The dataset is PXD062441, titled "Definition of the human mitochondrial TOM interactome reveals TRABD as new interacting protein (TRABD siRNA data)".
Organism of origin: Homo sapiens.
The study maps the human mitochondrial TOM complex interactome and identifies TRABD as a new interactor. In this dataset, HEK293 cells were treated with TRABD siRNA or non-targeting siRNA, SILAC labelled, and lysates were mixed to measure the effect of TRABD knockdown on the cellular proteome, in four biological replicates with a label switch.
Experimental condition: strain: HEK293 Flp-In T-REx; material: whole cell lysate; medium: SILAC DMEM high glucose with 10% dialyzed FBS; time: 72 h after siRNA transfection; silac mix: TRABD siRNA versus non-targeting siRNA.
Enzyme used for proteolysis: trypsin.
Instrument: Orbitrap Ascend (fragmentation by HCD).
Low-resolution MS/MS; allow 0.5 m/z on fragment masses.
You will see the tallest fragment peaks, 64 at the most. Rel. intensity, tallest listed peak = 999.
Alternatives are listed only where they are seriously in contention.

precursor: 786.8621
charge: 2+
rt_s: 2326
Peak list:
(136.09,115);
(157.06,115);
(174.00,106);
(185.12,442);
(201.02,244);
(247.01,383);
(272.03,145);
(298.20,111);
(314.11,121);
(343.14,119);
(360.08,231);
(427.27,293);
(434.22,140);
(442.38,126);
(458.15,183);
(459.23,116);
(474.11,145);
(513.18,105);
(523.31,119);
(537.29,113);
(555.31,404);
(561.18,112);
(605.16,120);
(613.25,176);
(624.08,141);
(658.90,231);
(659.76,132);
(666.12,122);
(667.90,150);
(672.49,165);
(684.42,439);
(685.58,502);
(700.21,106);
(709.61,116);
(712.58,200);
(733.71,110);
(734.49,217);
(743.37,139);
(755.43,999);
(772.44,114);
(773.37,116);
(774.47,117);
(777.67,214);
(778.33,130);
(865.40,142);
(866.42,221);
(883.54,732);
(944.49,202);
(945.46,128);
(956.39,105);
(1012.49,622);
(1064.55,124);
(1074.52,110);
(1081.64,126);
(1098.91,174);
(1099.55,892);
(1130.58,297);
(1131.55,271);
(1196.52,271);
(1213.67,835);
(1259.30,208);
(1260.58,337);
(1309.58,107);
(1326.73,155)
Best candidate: MDLNSEQAEQLER(+10)
Confidence: firm, 99%
Competing matches: none in contention
Formula: C56[13C]6H103N15[15N]4O26S
Precursor error: -1.8 ppm
Share of listed intensity explained: 51%
Backbone bonds with an ion: 11 of 12
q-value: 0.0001
Source protein: Protein FAM98B (FAM98B, Q52LJ0)
Location: 197-209
Neutral mass: 1571.710 Da
Residues whose order the peaks leave open: M1-D2
Interpreted peaks: 185.12 (y1) | 314.11 (y2) | 427.27 (y3) | 555.31 (y4) | 684.42 (y5) | 755.43 (y6) | 883.54 (y7) | 442.38 (y7(2+)) | 1012.49 (y8) | 1099.55 (y9) | 1213.67 (y10) | 1326.73 (y11) | 247.01 (b2) | 360.08 (b3) | 474.11 (b4) | 561.18 (b5) | 537.29 (y4-18) | 866.42 (y7-17) | 1196.52 (y10-17)